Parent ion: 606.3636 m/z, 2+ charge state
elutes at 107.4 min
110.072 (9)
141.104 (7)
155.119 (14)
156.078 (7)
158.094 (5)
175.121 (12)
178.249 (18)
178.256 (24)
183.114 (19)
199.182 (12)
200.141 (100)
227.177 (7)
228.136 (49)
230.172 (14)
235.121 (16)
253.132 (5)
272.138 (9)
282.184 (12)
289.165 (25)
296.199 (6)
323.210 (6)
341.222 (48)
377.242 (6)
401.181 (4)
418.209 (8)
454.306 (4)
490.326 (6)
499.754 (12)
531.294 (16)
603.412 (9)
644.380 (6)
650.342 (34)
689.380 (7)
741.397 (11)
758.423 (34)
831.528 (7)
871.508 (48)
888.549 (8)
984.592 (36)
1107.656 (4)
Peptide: NLLLNLIENR, probability 0.99
Monoisotopic mass: 1210.7034 Da
Share of listed intensity explained: 64%
Bonds covered: 8 of 9
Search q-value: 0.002
Source protein: Ferredoxin (Dhaf_4322, B8FUQ7)
Protein positions: 18-27
Taxon: Desulfitobacterium hafniense
Order not fixed by the main ion series: N1-L2
Matched peaks:
* 158.094 = y1-NH3
* 175.121 = y1
* 199.182 = internal LL-CO
* 200.141 = a2
* 227.177 = internal LL
* 228.136 = b2
* 272.138 = y2-NH3
* 289.165 = y2
* 323.210 = b3-H2O
* 341.222 = b3
* 401.181 = y3-NH3
* 418.209 = y3
* 454.306 = b4
* 531.294 = y4
* 644.380 = y5
* 741.397 = y6-NH3
* 758.423 = y6
* 871.508 = y7
* 984.592 = y8

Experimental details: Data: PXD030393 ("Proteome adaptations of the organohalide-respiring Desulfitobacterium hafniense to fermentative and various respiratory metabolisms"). Sampled organism(s): Desulfitobacterium hafniense DCB-2. Proteins were proteolysed with trypsin. Setup: Orbitrap Fusion Lumos, HCD.